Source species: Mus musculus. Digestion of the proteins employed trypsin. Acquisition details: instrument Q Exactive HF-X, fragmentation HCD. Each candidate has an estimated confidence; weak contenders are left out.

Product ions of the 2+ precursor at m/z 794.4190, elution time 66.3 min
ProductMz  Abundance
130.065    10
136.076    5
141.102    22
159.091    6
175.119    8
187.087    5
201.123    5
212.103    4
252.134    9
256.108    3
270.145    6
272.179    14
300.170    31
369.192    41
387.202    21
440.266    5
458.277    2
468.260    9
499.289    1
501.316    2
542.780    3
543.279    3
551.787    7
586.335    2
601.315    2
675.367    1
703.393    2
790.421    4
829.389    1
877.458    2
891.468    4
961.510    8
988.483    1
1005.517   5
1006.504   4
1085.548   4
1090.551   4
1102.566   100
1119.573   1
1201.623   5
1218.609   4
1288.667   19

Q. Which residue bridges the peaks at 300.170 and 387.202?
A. Measured gap 87.032 versus residue mass 87.032: a match to serine (S).

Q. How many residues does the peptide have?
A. Number of residues: 14.

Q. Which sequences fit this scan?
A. IWSVPNTSCVQVVR
ID confidence: near certain
Alternatives: nothing close

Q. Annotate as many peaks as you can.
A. 159.091 = imm(W), 175.119 = y1, 212.103 = internal-PN, 272.179 = a2, 300.170 = b2, 369.192 = b3-18, 387.202 = b3, 468.260 = b4-18, 501.316 = y4, 542.780 = y10-18^2+, 543.279 = y10-17^2+, 551.787 = y10^2+, 601.315 = y11^2+, 703.393 = y6, 790.421 = y7, 891.468 = y8, 988.483 = y9-17, 1005.517 = y9, 1085.548 = y10-17, 1102.566 = y10, 1201.623 = y11, 1288.667 = y12

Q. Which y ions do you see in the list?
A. y1, y4, y6, y7, y8, y9, y10, y11 and y12.

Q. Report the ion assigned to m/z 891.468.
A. The m/z 891.468 peak is y8, meaning the last 8 residues (TSCVQVVR), charge 1+.

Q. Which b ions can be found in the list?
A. b2 and b3.